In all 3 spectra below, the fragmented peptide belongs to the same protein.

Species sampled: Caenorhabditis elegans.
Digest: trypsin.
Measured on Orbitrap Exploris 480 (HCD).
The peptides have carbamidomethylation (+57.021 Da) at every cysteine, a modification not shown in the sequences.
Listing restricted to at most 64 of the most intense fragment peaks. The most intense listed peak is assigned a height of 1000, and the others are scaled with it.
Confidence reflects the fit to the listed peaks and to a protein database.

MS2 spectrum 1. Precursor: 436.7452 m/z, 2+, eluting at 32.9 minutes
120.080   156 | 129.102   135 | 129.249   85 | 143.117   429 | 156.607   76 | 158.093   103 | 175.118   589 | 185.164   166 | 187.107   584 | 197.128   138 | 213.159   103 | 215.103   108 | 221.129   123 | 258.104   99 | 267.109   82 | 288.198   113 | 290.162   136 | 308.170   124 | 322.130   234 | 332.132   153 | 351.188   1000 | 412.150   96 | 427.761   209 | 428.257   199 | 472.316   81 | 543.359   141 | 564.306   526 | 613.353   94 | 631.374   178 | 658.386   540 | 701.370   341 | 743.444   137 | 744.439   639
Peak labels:
y1	175.118
y2	288.198
y4	472.316
y5	543.359
y6	658.386
b2	215.103
y1-NH3	158.093
a2	187.107
Interpretation: DVDAAILR - 98%

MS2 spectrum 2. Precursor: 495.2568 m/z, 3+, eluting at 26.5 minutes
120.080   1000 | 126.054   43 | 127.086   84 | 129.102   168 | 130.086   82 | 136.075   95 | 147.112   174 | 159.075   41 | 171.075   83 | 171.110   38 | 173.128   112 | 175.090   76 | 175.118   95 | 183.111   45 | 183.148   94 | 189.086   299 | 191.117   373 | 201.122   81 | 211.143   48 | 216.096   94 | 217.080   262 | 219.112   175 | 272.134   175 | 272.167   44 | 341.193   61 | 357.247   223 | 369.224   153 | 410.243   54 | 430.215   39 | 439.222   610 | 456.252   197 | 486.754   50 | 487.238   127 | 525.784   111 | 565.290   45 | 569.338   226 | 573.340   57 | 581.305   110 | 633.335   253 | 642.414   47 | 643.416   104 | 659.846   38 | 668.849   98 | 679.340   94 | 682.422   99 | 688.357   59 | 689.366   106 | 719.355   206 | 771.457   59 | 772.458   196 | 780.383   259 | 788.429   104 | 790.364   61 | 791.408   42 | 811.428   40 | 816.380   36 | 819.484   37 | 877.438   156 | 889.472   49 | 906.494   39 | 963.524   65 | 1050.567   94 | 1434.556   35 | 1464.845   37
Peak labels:
y1	175.118
y2	272.167
y3	369.224
y4	456.252
y5	569.338
y6	682.422
y7	819.484
y7++	410.243
y9	963.524
y10	1050.567
y10++	525.784
y12++	633.335
y13++	668.849
b2	219.112
y4-NH3	439.222
y8-NH3	889.472
y11-NH3++	581.305
y13-H2O++	659.846
a2	191.117
int. AS	159.075
int. LS-CO	173.128
int. LS-H2O	183.111
int. LS	201.122
int. SQ	216.096
imm(F)	120.080
Interpretation: FASQSGSHLLSPPR - 90%

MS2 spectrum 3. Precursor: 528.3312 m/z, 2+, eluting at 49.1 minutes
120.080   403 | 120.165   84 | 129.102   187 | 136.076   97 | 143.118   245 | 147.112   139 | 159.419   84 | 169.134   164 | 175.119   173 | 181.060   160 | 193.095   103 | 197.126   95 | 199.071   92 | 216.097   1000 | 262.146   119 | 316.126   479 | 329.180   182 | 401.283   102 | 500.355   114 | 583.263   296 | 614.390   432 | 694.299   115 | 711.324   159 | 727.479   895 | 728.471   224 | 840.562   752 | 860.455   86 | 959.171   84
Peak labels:
y1	175.119
y3	401.283
y4	500.355
y5	614.390
y6	727.479
y7	840.562
b2	216.097
b3	329.180
b2-NH3	199.071
Interpretation: SQILNVILR - 99%

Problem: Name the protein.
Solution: Mitochondrial sorting homolog (mspn-1, P54815).

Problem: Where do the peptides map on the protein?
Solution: FASQSGSHLLSPPR (105-118), DVDAAILR (232-239), SQILNVILR (256-264).

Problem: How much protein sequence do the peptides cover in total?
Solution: Residue count: 31 covered of 342 total (9%).